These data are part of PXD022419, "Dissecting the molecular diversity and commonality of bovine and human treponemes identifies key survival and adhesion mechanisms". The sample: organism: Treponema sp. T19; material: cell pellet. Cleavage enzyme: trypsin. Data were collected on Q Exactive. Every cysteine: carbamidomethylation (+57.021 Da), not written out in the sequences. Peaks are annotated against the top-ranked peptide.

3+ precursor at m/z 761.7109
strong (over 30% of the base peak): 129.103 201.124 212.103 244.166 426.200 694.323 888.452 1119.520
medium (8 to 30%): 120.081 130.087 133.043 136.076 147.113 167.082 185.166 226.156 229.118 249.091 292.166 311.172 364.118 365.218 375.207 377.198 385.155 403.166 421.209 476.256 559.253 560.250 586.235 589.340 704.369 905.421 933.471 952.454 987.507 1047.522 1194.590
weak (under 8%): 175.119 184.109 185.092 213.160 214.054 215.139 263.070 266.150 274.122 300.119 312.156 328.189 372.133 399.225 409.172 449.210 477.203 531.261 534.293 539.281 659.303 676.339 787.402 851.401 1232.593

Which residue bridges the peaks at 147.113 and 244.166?
They sit 97.053 apart, and that matches proline (P) (residue mass 97.053).

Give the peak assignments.
129.103 → y1-H2O
130.087 → y1-NH3
133.043 → imm. C(cam)
136.076 → imm. Y
147.113 → y1
184.109 → internal PN-CO
185.166 → internal LV-CO
201.124 → internal VT
212.103 → internal PN
213.160 → internal LV
215.139 → internal IT
226.156 → y2-H2O
244.166 → y2
249.091 → internal TM(+15.99)
263.070 → internal M(+15.99)D
274.122 → internal LC
292.166 → b2
311.172 → internal PNV
364.118 → internal TM(+15.99)D
372.133 → internal CPN
375.207 → y3
385.155 → internal ELC-H2O
403.166 → internal ELC
421.209 → b3
426.200 → internal PNVD
476.256 → y4
477.203 → internal TM(+15.99)DI
531.261 → internal KELC
534.293 → b4
539.281 → internal PNVDL
589.340 → y5
694.323 → b5
704.369 → y6
787.402 → y7-CH4SO
851.401 → y7
888.452 → y8-CH4SO
905.421 → b7
952.454 → y8
1119.520 → b9
1232.593 → b10

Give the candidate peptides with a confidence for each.
1. YKELCPNVDLVTM(+15.99)DITMPK | 0.99
Likely co-fragmented peptide: EVVFNSGLLADAMR, 2+, precursor 761.39. Ions: y1 175.119, b2 229.118, b3 328.189, y3 377.198, y10 1047.522, y11 1194.590